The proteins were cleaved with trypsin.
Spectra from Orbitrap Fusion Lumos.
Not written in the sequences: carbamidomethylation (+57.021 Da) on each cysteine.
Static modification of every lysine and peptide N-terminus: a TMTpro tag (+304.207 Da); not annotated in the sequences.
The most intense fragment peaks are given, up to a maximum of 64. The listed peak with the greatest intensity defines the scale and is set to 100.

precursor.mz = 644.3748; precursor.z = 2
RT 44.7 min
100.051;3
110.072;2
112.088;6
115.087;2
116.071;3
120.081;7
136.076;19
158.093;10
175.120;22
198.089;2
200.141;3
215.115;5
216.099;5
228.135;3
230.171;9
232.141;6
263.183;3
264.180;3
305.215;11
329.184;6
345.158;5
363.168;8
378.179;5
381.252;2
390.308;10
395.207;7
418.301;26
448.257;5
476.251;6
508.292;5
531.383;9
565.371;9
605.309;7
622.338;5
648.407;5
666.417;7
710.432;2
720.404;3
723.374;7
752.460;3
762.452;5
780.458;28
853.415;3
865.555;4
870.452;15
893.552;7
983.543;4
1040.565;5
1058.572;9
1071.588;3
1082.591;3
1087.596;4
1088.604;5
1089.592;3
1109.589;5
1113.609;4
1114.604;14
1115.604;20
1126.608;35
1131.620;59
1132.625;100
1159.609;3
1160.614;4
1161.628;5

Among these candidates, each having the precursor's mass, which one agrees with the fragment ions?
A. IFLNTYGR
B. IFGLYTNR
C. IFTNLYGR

Select C (IFTNLYGR).

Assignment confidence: very strong, 99%
Interpreted peaks: 175.12 = y1, 232.14 = y2, 395.21 = y3, 508.29 = y4, 622.34 = y5, 723.37 = y6, 870.45 = y7, 418.30 = b1, 565.37 = b2, 666.42 = b3, 780.46 = b4, 893.55 = b5, 1113.61 = b7, 158.09 = y1-NH3, 215.12 = y2-NH3, 378.18 = y3-NH3, 605.31 = y5-NH3, 853.42 = y7-NH3, 648.41 = b3-H2O, 762.45 = b4-H2O, 390.31 = a1, 865.56 = a5, 329.18 = int(TNL), 345.16 = int(FTN-H2O), 363.17 = int(FTN), 476.25 = int(FTNL), 112.09 = imm R-NH3, 120.08 = imm F, 136.08 = imm Y, 305.22 = cleaved tag